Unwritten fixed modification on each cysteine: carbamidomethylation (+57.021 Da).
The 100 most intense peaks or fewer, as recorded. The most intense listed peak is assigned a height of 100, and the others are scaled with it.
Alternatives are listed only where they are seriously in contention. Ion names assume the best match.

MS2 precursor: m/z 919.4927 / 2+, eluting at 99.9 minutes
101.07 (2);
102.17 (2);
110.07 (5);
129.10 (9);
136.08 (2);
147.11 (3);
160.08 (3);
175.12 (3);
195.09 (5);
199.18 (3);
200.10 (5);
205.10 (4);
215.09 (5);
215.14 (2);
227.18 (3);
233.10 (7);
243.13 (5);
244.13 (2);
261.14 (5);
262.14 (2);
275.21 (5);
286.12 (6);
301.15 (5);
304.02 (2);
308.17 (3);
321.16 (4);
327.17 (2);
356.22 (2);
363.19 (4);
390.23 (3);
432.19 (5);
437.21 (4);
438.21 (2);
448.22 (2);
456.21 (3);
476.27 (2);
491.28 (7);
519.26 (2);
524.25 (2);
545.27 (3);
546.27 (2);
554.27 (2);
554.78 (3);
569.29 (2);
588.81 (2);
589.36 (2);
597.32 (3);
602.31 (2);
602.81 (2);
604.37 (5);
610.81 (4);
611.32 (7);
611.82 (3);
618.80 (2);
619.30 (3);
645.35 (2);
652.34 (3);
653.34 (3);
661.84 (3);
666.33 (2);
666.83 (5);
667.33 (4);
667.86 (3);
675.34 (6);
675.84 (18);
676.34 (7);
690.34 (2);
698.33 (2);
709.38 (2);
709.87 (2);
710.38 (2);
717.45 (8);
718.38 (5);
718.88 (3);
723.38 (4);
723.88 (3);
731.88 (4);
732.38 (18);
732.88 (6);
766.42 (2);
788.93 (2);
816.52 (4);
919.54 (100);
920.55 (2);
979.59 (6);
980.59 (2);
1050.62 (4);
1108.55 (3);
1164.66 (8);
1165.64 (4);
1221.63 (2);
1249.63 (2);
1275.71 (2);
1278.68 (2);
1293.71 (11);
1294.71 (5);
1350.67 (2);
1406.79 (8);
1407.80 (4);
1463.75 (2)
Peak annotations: 147.11 y1 +K, 275.21 y2 +K, 390.23 y3 +D, 491.28 y4 +T, 604.37 y5 +L, 717.45 y6 +L, 816.52 y7 +V, 979.59 y8 +Y, 1050.62 y9 +A, 1164.66 y10 +N, 1293.71 y11 +E, 1406.79 y12 +L, 233.10 b2 +MT, 432.19 b4 +AQ, 545.27 b5 +L, 129.10 y1-H2O, 215.09 b2-H2O, 286.12 b3-H2O, 205.10 a2, 301.15 int(TAQ), 448.22 int(NAYV), 101.07 imm Q, 136.08 imm Y, 980.59 y8 M+1, 1294.71 y11 M+1, 1407.80 y12 M+1
Putative peptide: MTAQLENAYVLLTDKK (near certain)
Elemental formula: C81H136N20O26S
Theoretical neutral mass: 1836.9655 Da
Mass error: +2.9 ppm
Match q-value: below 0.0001
Protein: Chaperonin GroEL (groEL, A0AAI8QI73)
Species: Helicobacter cinaedi
Neutral mass: 1836.971 Da

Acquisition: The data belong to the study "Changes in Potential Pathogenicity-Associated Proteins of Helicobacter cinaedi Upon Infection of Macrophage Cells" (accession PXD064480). The sample is from Helicobacter cinaedi CCUG 18818 = ATCC BAA-847. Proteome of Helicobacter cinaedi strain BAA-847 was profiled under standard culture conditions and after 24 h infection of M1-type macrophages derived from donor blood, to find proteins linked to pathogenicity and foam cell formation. The sample: strain: ATCC BAA-847. The digesting enzyme was trypsin. The instrument in this experiment was Q Exactive HF.